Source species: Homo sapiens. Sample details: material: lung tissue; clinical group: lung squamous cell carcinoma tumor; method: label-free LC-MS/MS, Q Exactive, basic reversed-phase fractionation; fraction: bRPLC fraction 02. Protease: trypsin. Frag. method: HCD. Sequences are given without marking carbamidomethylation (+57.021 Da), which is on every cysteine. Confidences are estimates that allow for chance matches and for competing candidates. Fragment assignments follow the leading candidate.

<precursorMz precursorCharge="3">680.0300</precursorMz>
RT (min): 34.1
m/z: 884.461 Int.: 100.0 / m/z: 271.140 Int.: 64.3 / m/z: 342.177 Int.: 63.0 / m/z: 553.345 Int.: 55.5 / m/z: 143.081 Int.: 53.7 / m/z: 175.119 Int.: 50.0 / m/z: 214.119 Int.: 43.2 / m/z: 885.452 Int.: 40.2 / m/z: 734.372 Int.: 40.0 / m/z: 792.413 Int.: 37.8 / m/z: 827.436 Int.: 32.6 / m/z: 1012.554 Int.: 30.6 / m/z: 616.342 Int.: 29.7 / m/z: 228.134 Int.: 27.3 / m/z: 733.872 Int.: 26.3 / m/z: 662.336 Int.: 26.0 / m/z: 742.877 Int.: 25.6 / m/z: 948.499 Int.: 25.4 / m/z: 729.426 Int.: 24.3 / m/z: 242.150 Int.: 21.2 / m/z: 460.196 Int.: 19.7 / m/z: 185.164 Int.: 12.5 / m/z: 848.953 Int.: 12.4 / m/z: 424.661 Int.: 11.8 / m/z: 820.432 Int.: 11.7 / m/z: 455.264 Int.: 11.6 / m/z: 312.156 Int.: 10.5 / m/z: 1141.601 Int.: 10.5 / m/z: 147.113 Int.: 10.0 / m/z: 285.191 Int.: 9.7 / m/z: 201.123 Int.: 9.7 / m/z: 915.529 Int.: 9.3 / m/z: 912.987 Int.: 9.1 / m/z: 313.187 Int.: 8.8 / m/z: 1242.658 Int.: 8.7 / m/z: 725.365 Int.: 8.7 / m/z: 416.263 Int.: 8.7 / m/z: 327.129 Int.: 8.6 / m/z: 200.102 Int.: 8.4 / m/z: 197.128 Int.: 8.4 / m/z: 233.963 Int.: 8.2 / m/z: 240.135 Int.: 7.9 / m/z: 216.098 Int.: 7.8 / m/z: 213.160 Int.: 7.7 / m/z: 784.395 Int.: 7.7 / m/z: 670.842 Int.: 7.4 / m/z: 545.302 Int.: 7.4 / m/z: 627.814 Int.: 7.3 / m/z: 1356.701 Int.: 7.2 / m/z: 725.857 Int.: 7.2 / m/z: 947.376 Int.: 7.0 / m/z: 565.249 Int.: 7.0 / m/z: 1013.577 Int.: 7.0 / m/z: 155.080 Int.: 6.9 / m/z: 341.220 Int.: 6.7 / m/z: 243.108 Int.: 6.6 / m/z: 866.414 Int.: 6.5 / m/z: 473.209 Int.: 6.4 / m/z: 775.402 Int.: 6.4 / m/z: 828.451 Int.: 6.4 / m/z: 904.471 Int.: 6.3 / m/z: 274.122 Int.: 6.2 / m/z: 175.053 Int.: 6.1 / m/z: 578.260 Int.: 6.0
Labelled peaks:
| m/z | ion |
|---|---|
| 175.119 | y1 +R |
| 416.263 | y3 +QL |
| 545.302 | y4 +E |
| 616.342 | y5 +A |
| 827.436 | y7 +PN |
| 884.461 | y8 +G |
| 1012.554 | y9 +K |
| 1141.601 | y10 +E |
| 1242.658 | y11 +T |
| 1356.701 | y12 +N |
| 742.877 | y13++ +Q |
| 792.413 | y14++ +V |
| 848.953 | y15++ +L |
| 912.987 | y17++ +GA |
| 948.499 | y18++ +A |
| 143.081 | b1 +[Carbamyl]-V |
| 214.119 | b2 +A |
| 271.140 | b3 +G |
| 342.177 | b4 +A |
| 455.264 | b5 +L |
| 733.872 | y13-H2O++ |
| 734.372 | y13-NH3++ |
| 904.471 | y17-NH3++ |
| 155.080 | int(GP) |
| 185.164 | int(LV-CO) |
| 200.102 | int(AGA) |
| 213.160 | int(LV) |
| 216.098 | int(NT) |
| 228.134 | int(VQ) |
| 242.150 | int(QL) |
| 243.108 | int(QN) |
| 313.187 | int(AGAL) |
| 341.220 | int(LVQ) |
Best match: [Carbamyl]-VAGALVQNTEKGPNAEQLR
Estimated confidence: 99%
Monoisotopic mass: 2037.0603 Da | Matched intensity: 69% | Protein: Serine/threonine-protein phosphatase 6 regulatory subunit 1 (PPP6R1, Q9UPN7) | Taxon: Homo sapiens | Observed mass: 2037.068 Da